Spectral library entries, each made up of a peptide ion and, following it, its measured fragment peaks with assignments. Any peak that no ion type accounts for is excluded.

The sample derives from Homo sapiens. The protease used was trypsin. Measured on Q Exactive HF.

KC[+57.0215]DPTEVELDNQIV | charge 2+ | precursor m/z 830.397
[133.04, 21] = imm C(cam); [231.17, 29] = y2; [289.13, 17] = b2; [328.15, 15] = PTE internal;
[356.19, 16] = NQI internal; [358.14, 28] = DNQ internal; [404.16, 65] = b3; [427.22, 16] = PTEV internal;
[471.22, 29] = LDNQ internal; [602.26, 19] = b5; [715.31, 42] = b12 2+; [731.30, 82] = b6;
[812.36, 23] = b7-H2O; [941.40, 15] = b8-H2O; [959.41, 100] = b8; [1072.50, 51] = b9;
[1187.53, 46] = b10; [1301.57, 24] = b11; [1429.63, 31] = b12
Confidence: 0.99

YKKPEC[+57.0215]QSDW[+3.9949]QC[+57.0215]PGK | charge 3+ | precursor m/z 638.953
[127.09, 3] = PG-CO internal; [129.10, 100] = y1-H2O; [130.09, 6] = y1-NH3; [133.04, 5] = imm C(cam);
[136.08, 67] = imm Y; [147.11, 11] = y1; [155.08, 6] = PG internal; [186.12, 5] = y2-H2O;
[199.11, 5] = PE-CO internal; [204.13, 15] = y2; [226.15, 5] = KP internal; [227.10, 8] = PE internal;
[257.20, 3] = KK internal; [275.14, 6] = b2-NH3; [283.18, 5] = y3-H2O; [289.10, 5] = C[+57.0215]Q internal;
[292.17, 14] = b2; [301.19, 60] = y3; [315.11, 2] = C[+57.0215]PG internal; [319.14, 2] = W[+3.9949]Q internal;
[387.13, 7] = PEC[+57.0215] internal; [420.26, 2] = b3; [434.17, 2] = DW[+3.9949]Q internal; [443.21, 5] = y4-H2O;
[444.19, 2] = y4-NH3; [461.22, 22] = y4; [479.17, 2] = W[+3.9949]QC[+57.0215] internal; [511.24, 2] = b8 2+;
[515.19, 6] = PEC[+57.0215]Q internal; [572.25, 11] = y5-NH3; [589.28, 9] = y5; [602.22, 2] = PEC[+57.0215]QS internal;
[717.25, 5] = PEC[+57.0215]QSD internal; [727.82, 2] = b11 2+; [739.79, 2] = y12-NH3 2+; [748.30, 6] = y12 2+;
[762.32, 6] = y6-NH3; [779.35, 11] = y6; [803.84, 5] = y13-NH3 2+; [812.35, 7] = y13 2+;
[894.38, 13] = y7; [934.45, 2] = b7; [981.41, 17] = y8; [1092.44, 3] = y9-NH3;
[1136.51, 2] = b9
Confidence: 0.90

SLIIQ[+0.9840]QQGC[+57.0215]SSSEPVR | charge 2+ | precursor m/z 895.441
[173.13, 29] = a2; [175.12, 33] = y1; [199.18, 20] = LI-CO internal; [201.12, 86] = b2;
[215.14, 4] = IQ[+0.9840]-CO internal; [227.18, 14] = LI internal; [243.13, 11] = IQ[+0.9840] internal; [257.12, 9] = QQ internal;
[258.11, 3] = Q[+0.9840]Q internal; [296.20, 3] = b3-H2O; [314.21, 96] = b3; [354.21, 9] = y3-NH3;
[356.22, 2] = IIQ[+0.9840] internal; [371.19, 8] = IQ[+0.9840]Q internal; [371.24, 65] = y3; [427.29, 17] = b4;
[500.28, 8] = y4; [556.33, 3] = b5; [587.31, 16] = y5; [608.77, 4] = y11-H2O 2+;
[673.29, 3] = y12-H2O 2+; [674.35, 18] = y6; [761.38, 32] = y7; [921.41, 16] = y8;
[960.42, 3] = y9-H2O; [978.43, 100] = y9; [1089.46, 20] = y10-NH3; [1106.49, 35] = y10;
[1217.52, 17] = y11-NH3; [1234.55, 41] = y11; [1345.58, 11] = y12-H2O; [1346.56, 21] = y12-NH3;
[1363.59, 64] = y12; [1476.68, 40] = y13; [1589.76, 3] = y14
Confidence: 0.99

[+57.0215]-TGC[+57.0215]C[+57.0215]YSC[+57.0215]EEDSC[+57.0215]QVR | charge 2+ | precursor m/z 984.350
[131.08, 16] = a1; [133.04, 39] = imm C(cam); [136.08, 4] = imm Y; [175.12, 22] = y1;
[188.10, 9] = a2; [198.09, 12] = b2-H2O; [216.10, 36] = b2; [274.19, 10] = y2;
[296.11, 9] = C[+57.0215]Y-CO internal; [321.07, 15] = C[+57.0215]C[+57.0215] internal; [324.10, 3] = C[+57.0215]Y internal; [348.13, 17] = a3;
[376.13, 32] = b3; [378.09, 3] = GC[+57.0215]C[+57.0215] internal; [393.12, 8] = C[+57.0215]YS-H2O internal; [402.25, 11] = y3;
[411.13, 3] = C[+57.0215]YS internal; [484.13, 6] = C[+57.0215]C[+57.0215]Y internal; [508.16, 4] = a4; [536.16, 16] = b4;
[562.27, 13] = y4; [649.31, 54] = y5; [764.33, 28] = y6; [768.24, 6] = b6-H2O;
[875.36, 3] = y7-H2O; [893.38, 35] = y7; [1004.41, 7] = y8-H2O; [1022.42, 39] = y8;
[1165.43, 7] = y9-NH3; [1182.45, 41] = y9; [1251.48, 12] = y10-H2O; [1269.48, 100] = y10;
[1414.54, 4] = y11-H2O; [1432.55, 48] = y11; [1575.55, 6] = y12-NH3; [1592.58, 28] = y12;
[1809.63, 3] = y14
Confidence: 0.85